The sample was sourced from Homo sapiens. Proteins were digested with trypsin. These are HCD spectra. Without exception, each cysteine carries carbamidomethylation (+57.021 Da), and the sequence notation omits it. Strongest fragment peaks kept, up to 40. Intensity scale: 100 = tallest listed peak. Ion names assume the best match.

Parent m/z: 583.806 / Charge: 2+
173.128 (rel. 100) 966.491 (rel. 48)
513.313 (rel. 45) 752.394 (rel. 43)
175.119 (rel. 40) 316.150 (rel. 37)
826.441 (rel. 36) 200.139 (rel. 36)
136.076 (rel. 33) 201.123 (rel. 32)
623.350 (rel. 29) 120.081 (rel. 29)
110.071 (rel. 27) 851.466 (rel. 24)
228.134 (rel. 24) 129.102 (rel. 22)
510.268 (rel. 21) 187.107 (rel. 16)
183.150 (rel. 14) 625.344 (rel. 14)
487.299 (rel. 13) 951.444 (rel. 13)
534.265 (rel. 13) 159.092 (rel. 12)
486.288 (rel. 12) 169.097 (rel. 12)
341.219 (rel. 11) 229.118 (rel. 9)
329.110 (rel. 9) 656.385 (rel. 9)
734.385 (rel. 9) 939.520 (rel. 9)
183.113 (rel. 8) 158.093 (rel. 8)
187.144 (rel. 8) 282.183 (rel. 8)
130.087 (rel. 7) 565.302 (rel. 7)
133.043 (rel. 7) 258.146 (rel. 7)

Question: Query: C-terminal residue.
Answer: The residue is arginine (R).

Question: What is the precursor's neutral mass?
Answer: Using (m/z − 1.00728) × 2, the mass is 1165.597 Da.

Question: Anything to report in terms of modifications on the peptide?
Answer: No, none.

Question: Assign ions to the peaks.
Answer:
175.119 y1 +R
510.268 y4 +ATY
623.350 y5 +I
752.394 y6 +E
851.466 y7 +V
966.491 y8 +D
201.123 b2 +SL
316.150 b3 +D
158.093 y1-NH3
734.385 y6-H2O
183.113 b2-H2O
173.128 a2
229.118 internal LD
136.076 Imm-Y

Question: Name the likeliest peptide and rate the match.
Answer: {"SLDVEIATYR": 0.99}

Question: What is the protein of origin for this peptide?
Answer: Keratin, type II cytoskeletal 78 (KRT78, Q8N1N4), residues 405 to 414 (not unique: other genes encoding it, 1).

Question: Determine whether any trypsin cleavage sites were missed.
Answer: Zero.

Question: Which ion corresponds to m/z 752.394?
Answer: The peak at m/z 752.394 is assigned to y6, which represents the last 6 residues (EIATYR), charge 1+.